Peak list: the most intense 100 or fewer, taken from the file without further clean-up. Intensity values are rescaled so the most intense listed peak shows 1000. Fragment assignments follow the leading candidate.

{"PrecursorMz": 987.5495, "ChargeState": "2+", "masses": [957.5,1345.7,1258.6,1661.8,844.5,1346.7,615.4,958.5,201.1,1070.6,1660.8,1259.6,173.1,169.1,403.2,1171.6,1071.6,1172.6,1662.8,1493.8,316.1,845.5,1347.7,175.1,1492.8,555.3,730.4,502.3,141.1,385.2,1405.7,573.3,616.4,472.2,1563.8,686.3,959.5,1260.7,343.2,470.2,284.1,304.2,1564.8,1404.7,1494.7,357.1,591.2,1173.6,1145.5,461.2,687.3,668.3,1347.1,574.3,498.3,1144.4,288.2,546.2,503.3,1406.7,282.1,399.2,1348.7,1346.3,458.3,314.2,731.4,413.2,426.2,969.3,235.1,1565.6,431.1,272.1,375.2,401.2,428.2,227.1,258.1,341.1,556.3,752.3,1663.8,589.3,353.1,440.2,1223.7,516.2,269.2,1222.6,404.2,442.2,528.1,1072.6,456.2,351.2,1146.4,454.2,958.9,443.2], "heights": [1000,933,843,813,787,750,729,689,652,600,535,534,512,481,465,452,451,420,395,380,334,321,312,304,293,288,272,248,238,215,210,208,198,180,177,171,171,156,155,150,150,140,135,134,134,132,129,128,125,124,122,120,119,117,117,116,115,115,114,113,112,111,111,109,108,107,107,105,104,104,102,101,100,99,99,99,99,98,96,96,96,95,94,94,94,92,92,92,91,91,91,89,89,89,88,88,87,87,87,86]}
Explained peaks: 175.1 = y1 +R | 304.2 = y2 +E | 403.2 = y3 +V | 502.3 = y4 +V | 615.4 = y5 +I | 730.4 = y6 +D | 844.5 = y7 +N | 957.5 = y8 +L | 1070.6 = y9 +I | 1171.6 = y10 +T | 1258.6 = y11 +S | 1345.7 = y12 +S | 1492.8 = y13 +F | 1563.8 = y14 +A | 1660.8 = y15 +P | 201.1 = b2 +SI | 314.2 = b3 +I | 385.2 = y3-H2O | 173.1 = a2 | 404.2 = y3 isotope | 503.3 = y4 isotope | 616.4 = y5 isotope | 731.4 = y6 isotope | 845.5 = y7 isotope | 958.5 = y8 isotope | 1071.6 = y9 isotope | 1172.6 = y10 isotope | 1259.6 = y11 isotope | 1564.8 = y14 isotope
Proposed sequence: SIIPAFSSTILNDIVVER
How sure: confident, 99%
Modified residues: none
Theoretical neutral mass: 1973.0833 Da
Mass error: +0.6 ppm
Backbone bonds with an ion: 16 of 17
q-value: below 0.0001
From protein: Uncharacterized protein (Tery_4623, Q10VX9)
Protein positions: 64-81
Taxon: Trichodesmium erythraeum
Measured neutral mass: 1973.084 Da
Residues the ladder does not order: S1-I2

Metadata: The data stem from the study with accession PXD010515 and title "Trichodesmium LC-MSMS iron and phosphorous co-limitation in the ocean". The sample was prepared from Trichodesmium erythraeum IMS101. Recorded for this sample: strain: IMS101. The protease here was trypsin. Mass spectrometer used: Orbitrap Fusion. MS2 resolution: low (0.5 m/z tolerance).